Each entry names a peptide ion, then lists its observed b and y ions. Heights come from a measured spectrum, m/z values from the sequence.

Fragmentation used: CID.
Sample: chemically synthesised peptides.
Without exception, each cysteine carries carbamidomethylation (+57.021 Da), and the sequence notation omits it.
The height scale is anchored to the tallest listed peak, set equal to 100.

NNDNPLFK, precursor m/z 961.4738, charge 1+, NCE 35
294.181;7 [y2]
344.120;4 [b3]
407.265;8 [y3]
458.163;10 [b4]
504.318;100 [y4]
555.216;6 [b5]
618.361;80 [y5]
668.300;19 [b6]
733.388;16 [y6]
815.368;75 [b7]
847.431;11 [y7]

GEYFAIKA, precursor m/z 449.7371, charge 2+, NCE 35
187.071;24 [b2]
218.150;37 [y2]
331.234;11 [y3]
350.135;17 [b3]
356.705;22 [y6^2]
402.271;21 [y4]
405.213;88 [b7^2]
421.226;3 [y7^2]
497.203;15 [b4]
549.340;32 [y5]
568.240;15 [b5]
681.324;100 [b6]
712.403;64 [y6]
809.419;23 [b7]

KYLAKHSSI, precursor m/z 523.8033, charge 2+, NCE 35
219.134;6 [y2]
292.166;17 [b2]
306.166;6 [y3]
371.224;5 [b6^2]
378.224;4 [y7^2]
405.250;20 [b3]
414.740;13 [b7^2]
443.225;52 [y4]
458.256;57 [b8^2]
459.756;48 [y8^2]
476.287;24 [b4]
571.320;22 [y5]
604.382;48 [b5]
642.357;39 [y6]
741.441;7 [b6]
755.441;87 [y7]
828.473;10 [b7]
918.504;100 [y8]